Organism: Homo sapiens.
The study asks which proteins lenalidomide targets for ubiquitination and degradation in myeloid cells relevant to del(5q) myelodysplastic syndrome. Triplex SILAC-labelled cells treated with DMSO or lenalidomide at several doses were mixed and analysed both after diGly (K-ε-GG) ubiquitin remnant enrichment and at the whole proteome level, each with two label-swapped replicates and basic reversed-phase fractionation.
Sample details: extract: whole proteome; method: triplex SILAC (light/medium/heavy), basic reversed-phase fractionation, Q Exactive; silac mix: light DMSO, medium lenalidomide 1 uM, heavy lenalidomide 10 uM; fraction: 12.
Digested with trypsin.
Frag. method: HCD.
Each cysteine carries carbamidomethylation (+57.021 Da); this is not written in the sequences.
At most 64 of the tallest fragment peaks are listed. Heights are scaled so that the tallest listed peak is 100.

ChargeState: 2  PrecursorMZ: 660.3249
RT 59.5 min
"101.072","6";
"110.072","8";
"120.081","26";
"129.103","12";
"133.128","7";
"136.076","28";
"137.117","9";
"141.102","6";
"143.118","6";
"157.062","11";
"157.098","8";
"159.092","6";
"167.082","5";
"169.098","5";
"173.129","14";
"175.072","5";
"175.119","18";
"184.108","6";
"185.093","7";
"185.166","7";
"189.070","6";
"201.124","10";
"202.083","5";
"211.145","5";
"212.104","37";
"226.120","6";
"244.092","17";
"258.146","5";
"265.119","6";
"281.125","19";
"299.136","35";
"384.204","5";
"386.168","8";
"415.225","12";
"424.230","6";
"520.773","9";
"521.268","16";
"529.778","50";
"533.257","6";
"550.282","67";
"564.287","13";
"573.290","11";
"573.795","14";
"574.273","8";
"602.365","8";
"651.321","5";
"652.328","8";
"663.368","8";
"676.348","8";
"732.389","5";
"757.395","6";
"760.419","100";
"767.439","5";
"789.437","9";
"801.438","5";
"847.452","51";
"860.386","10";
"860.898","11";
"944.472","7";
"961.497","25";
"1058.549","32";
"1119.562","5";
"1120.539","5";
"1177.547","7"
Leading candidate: SSSPNSPLPMFR - very strong, 99%
Modifications: none | Elemental formula: C57H90N16O18S | Monoisotopic mass: 1318.6340 Da | Precursor error: +1.0 ppm | Share of listed intensity explained: 72%
Ions assigned:
"101.072","6" ?;
"110.072","8" ?;
"120.081","26" imm. F;
"129.103","12" ?;
"133.128","7" ?;
"136.076","28" ?;
"137.117","9" ?;
"141.102","6" ?;
"143.118","6" ?;
"157.062","11" b2-H2O;
"157.098","8" int. SP-CO;
"159.092","6" ?;
"167.082","5" int. SP-H2O;
"169.098","5" ?;
"173.129","14" ?;
"175.072","5" b2;
"175.119","18" y1;
"184.108","6" int. PN-CO;
"185.093","7" int. SP;
"185.166","7" ?;
"189.070","6" ?;
"201.124","10" ?;
"202.083","5" int. NS;
"211.145","5" int. PL;
"212.104","37" int. PN;
"226.120","6" ?;
"244.092","17" b3-H2O;
"258.146","5" ?;
"265.119","6" ?;
"281.125","19" int. SPN-H2O;
"299.136","35" int. SPN;
"384.204","5" ?;
"386.168","8" int. SSPN;
"415.225","12" y7-H2O(2+);
"424.230","6" y7(2+);
"520.773","9" y9-H2O(2+);
"521.268","16" y9-NH3(2+);
"529.778","50" y9(2+);
"533.257","6" y4-NH3;
"550.282","67" y4;
"564.287","13" y10-H2O(2+);
"573.290","11" y10(2+);
"573.795","14" y10(2+) M+1;
"574.273","8" ?;
"602.365","8" ?;
"651.321","5" p-H2O(2+);
"652.328","8" ?;
"663.368","8" y5;
"676.348","8" ?;
"732.389","5" ?;
"757.395","6" ?;
"760.419","100" y6;
"767.439","5" ?;
"789.437","9" ?;
"801.438","5" ?;
"847.452","51" y7;
"860.386","10" ?;
"860.898","11" ?;
"944.472","7" y8-NH3;
"961.497","25" y8;
"1058.549","32" y9;
"1119.562","5" ?;
"1120.539","5" ?;
"1177.547","7" ?
Further peaks fit a co-eluting peptide: VTGCLIVCIER [z=2] - 201.124 is b2, 258.146 is b3, 676.348 is y5, 789.437 is y6, 1119.562 is y9